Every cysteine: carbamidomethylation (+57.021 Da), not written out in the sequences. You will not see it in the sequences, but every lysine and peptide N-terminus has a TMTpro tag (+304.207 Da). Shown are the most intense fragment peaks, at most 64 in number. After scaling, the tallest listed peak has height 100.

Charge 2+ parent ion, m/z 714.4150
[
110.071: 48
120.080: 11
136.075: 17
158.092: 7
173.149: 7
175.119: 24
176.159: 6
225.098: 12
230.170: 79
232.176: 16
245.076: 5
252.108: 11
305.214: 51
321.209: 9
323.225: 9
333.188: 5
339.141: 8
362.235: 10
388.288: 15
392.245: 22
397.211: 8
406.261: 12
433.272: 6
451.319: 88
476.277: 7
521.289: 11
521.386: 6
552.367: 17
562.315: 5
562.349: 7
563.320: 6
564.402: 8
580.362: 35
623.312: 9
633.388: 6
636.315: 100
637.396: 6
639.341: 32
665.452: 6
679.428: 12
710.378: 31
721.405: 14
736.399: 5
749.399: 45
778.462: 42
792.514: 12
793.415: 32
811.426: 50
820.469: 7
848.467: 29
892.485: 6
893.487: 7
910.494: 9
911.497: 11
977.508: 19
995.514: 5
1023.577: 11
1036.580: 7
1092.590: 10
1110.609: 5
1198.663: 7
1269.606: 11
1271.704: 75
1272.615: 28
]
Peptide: SEDIVEK
Conf.: 90%
Next best: SEDLVEK 5%
The I/L forms fit the peaks equally well.
PTMs: only the fixed ones
Chemical formula: C50[13C]14H108N10[15N]4O21
Calculated monoisotopic mass: 1426.8165 Da
Error: -0.7 ppm
Observed mass: 1426.815 Da
Residues the ladder does not order: none
Annotated peaks for the first candidate:
- 305.214: whole tag
- 392.245: b1
- 451.319: y1
- 521.289: b2
- 562.349: y2-H2O
- 580.362: y2
- 636.315: b3
- 679.428: y3
- 721.405: a4
- 749.399: b4
- 792.514: y4
- 820.469: a5
- 848.467: b5
- 977.508: b6
- 1036.580: y6

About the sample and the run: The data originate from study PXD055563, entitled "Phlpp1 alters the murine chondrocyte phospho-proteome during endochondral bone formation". This one is from Mus musculus. Cleavage enzyme: trypsin. Measured on Orbitrap Fusion Lumos.